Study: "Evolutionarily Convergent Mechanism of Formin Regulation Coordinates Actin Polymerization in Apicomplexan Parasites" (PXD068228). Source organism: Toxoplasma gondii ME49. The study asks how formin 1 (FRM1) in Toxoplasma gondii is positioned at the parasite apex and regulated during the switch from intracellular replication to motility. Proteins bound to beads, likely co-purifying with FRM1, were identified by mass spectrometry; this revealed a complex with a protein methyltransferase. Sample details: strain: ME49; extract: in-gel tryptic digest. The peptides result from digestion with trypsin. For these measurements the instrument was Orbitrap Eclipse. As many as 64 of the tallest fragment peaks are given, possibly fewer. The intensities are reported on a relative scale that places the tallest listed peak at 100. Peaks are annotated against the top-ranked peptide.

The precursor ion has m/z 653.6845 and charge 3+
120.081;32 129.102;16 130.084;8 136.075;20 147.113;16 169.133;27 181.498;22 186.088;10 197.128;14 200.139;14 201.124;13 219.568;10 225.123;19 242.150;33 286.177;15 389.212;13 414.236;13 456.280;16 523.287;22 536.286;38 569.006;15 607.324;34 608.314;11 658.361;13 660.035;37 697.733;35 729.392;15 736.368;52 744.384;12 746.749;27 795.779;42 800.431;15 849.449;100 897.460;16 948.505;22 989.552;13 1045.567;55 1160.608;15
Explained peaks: {"immonium F": 120.081, "y1-H2O": 129.102, "y1-NH3": 130.084, "y1": 147.113, "int(PV-CO)": 169.133, "int(AN)": 186.088, "int(PV)": 197.128, "y2-H2O": 200.139, "y2-NH3": 201.124, "b2-NH3": 225.123, "b2": 242.150, "int(TAI)": 286.177, "y4": 389.212, "b4": 414.236, "y10++": 523.287, "y5": 536.286, "y6": 607.324, "b6": 658.361, "b7": 729.392, "y7": 736.368, "b8": 800.431, "y8": 849.449, "b9-NH3": 897.460, "y9": 948.505, "y10": 1045.567}
Best hit: IQTAIMAANPVLEAFGNAK
Estimated confidence: 99%
Other candidates: none in contention
Modified residues: none; Molecular formula: C87H143N23O26S; Error: +1.1 ppm; Backbone bonds with an ion: 13 of 18; From protein: Myosin-D (Q9XYF6); Protein positions: 218-236; Species: Toxoplasma gondii; Precursor neutral mass: 1958.032 Da